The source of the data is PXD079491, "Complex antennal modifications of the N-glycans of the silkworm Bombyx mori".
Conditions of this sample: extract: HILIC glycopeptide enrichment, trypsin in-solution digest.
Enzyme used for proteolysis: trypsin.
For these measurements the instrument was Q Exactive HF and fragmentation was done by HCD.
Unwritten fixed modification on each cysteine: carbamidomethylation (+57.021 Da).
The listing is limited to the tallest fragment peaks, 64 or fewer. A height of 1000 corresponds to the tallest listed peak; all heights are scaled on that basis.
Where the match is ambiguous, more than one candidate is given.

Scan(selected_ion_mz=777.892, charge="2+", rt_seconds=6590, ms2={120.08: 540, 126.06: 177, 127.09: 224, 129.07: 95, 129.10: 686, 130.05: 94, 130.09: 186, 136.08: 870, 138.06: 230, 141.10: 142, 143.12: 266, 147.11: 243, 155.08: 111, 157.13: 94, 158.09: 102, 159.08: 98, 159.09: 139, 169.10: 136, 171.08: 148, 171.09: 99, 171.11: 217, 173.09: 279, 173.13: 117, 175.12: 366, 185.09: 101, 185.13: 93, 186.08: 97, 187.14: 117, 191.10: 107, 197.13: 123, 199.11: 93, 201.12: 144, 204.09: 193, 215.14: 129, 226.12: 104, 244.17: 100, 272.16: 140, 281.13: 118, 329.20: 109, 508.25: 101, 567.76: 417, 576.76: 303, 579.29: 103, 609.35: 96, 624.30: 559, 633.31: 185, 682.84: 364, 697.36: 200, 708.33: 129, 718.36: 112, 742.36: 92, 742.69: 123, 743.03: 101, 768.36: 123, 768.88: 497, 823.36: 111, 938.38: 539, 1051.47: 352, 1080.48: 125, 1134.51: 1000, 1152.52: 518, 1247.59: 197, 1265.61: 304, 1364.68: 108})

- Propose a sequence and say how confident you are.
  ALDHAAEDDITIVAT
Match probability: 99%

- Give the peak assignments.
  143.12 [VA-CO internal], 157.13 [a2], 171.11 [VA internal], 173.09 [y2-H2O], 185.13 [b2], 187.14 [IT-CO internal], 191.10 [y2], 197.13 [IT-H2O internal], 215.14 [IT internal], 272.16 [a3], 508.25 [b5], 567.76 [b11-H2O^2], 576.76 [b11^2], 579.29 [b6], 624.30 [b12-H2O^2], 633.31 [b12^2], 682.84 [b13^2], 708.33 [b7], 718.36 [b14^2], 768.88 [precursor-H2O^2], 823.36 [b8], 938.38 [b9], 1051.47 [b10], 1134.51 [b11-H2O], 1152.52 [b11], 1247.59 [b12-H2O], 1265.61 [b12], 1364.68 [b13]

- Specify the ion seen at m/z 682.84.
  The annotation at m/z 682.84 is b13^2, which stands for the first 13 residues (ALDHAAEDDITIV), charge 2+.

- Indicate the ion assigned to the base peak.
  Ion: b11-H2O. m/z: 1134.51. Corresponds to the first 11 residues (ALDHAAEDDIT), charge 1+ after loss of water.

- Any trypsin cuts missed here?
  No.

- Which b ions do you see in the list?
  b2, b5, b6, b7, b8, b9, b10, b11, b12, b13 and b14.